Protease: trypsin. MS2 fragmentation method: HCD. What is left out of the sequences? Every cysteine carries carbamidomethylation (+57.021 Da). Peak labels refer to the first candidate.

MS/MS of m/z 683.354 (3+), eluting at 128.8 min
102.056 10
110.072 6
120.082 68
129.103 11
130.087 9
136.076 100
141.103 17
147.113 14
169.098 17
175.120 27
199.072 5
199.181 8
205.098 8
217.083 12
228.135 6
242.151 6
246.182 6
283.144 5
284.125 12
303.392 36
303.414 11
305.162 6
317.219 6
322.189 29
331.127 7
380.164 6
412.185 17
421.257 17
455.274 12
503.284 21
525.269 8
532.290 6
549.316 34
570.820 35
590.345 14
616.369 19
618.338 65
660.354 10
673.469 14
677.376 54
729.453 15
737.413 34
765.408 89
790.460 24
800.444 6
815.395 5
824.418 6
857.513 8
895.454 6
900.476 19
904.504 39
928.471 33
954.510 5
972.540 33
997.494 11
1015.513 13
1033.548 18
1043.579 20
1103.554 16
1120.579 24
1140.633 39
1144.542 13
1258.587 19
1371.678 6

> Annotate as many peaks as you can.
175.120 y1
322.189 y2
421.257 y3
549.316 y4
677.376 y5
790.460 y6
904.504 y7
1033.548 y8
1120.579 y9
455.274 b5
618.338 b6
765.408 b7
928.471 b8
1015.513 b9
1144.542 b10
1258.587 b11
1371.678 b12
305.162 y2-NH3
532.290 y4-NH3
660.354 y5-NH3
1103.554 y9-NH3
997.494 b9-H2O
590.345 a6
737.413 a7
900.476 a8
199.072 internal SE-H2O
217.083 internal SE
228.135 internal NL
242.151 internal LQ
331.127 internal SEN
102.056 immonium E
120.082 immonium F
136.076 immonium Y

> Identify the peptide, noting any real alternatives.
#1 RGLAGYFYSENLQQVFR | very strong